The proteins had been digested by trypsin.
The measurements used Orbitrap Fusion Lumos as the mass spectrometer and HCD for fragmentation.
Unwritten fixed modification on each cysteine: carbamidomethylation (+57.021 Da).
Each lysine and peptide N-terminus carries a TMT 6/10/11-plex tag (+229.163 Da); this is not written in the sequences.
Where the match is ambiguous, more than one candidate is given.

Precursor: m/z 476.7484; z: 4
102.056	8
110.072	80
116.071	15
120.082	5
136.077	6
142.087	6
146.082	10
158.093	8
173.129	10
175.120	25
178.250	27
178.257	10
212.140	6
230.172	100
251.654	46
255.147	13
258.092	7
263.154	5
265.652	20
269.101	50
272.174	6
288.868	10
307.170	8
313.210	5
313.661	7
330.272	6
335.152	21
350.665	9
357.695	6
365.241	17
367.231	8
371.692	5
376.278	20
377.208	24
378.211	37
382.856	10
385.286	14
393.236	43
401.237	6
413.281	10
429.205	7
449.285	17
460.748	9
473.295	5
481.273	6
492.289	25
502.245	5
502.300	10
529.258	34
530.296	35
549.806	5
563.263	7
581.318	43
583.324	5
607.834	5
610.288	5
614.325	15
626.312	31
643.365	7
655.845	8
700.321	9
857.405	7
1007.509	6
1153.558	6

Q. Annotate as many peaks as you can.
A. E immonium at 102.056 | H immonium at 110.072 | Y immonium at 136.077 | y1-NH3 at 158.093 | y1 at 175.120 | cleaved tag at 230.172 | y2-NH3 at 255.147 | b2^2 at 265.652 | y2 at 272.174 | y5^2 at 313.661 | a1 at 365.241 | b1 at 393.236 | prec-CH4SO^4 at 460.748 | y6^2 at 492.289 | a2 at 502.300 | y4 at 529.258 | b2 at 530.296 | y7^2 at 549.806 | y8^2 at 614.325 | y5 at 626.312 | b5-CH4SO at 857.405

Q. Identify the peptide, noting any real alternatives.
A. YHM(+15.99)EDKPPCPR (very high)

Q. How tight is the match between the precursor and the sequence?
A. The mass error is +8.3 ppm, as the calculated m/z is 476.7444.